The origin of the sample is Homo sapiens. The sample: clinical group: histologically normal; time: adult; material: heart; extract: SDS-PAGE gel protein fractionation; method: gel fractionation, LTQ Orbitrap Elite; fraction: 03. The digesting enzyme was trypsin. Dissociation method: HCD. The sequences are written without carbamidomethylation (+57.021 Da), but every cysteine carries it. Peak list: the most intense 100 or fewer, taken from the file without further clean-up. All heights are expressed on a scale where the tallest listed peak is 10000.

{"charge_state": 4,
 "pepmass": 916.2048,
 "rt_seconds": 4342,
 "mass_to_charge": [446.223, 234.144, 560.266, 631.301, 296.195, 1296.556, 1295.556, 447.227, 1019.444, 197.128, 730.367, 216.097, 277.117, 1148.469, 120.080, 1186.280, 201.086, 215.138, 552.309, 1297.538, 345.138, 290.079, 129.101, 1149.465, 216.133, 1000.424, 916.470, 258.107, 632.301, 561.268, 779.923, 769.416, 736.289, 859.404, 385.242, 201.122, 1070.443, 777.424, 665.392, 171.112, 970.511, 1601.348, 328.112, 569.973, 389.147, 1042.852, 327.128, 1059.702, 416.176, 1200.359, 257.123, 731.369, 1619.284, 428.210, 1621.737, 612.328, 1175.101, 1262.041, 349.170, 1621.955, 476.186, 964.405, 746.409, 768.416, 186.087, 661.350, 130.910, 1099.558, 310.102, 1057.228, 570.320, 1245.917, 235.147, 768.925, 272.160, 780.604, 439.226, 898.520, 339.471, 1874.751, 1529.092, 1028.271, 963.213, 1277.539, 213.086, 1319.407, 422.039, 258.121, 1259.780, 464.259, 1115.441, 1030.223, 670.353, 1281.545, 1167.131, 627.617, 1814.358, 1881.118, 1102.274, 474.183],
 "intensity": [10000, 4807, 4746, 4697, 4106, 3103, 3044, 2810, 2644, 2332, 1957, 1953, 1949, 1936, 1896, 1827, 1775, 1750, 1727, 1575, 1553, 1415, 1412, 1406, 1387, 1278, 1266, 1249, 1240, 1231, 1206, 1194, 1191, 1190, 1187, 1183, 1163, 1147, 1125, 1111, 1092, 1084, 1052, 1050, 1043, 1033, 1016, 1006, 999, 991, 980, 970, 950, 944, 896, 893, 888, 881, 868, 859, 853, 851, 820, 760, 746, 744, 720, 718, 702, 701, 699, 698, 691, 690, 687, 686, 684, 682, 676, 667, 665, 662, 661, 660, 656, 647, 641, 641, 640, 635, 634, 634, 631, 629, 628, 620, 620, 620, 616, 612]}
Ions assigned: 234.144 y2+ +SK; 349.170 y3+ +D; 446.223 y4+ +P; 560.266 y5+ +N; 631.301 y6+ +A; 730.367 y7+ +V; 859.404 y8+ +E; 1019.444 y9+ +C; 1148.469 y10+ +E; 1295.556 y11+ +F; 215.138 b2+ +LT; 385.242 b4+ +VA; 570.320 b7+ +GGA; 898.520 b10+ +ISK; 777.424 b16++; 970.511 b20++; 129.101 y1-H2O+; 216.133 y2-H2O+; 428.210 y4-H2O+; 1277.539 y11-H2O+; 197.128 b2-H2O+; 296.195 b3-H2O+; 552.309 b7-H2O+; 665.392 b8-H2O+; 768.416 b16-H2O++; 1175.101 b24-H2O++; 171.112 int. VA; 186.087 int. AN; 201.086 int. AE; 201.122 int. TV; 213.086 int. PD; 216.097 int. SQ; 257.123 int. AGGA; 258.107 int. QE; 272.160 int. TVA; 277.117 int. FE; 290.079 int. EC; 327.128 int. NPD; 345.138 int. TDQ; 389.147 int. CEV; 416.176 int. AESQ; 474.183 int. ESQE; 120.080 F immonium; 235.147 y2+ 13C; 447.227 y4+ 13C; 561.268 y5+ 13C; 632.301 y6+ 13C; 731.369 y7+ 13C; 1149.465 y10+ 13C; 1296.556 y11+ 13C
Ranking:
1. LTVAGGAISKPLTDQTVAESQEAVFECEVANPDSK: 0.90
Error: +2.0 ppm | Explained intensity: 68% | Bond coverage: 16 of 34 | Species: Homo sapiens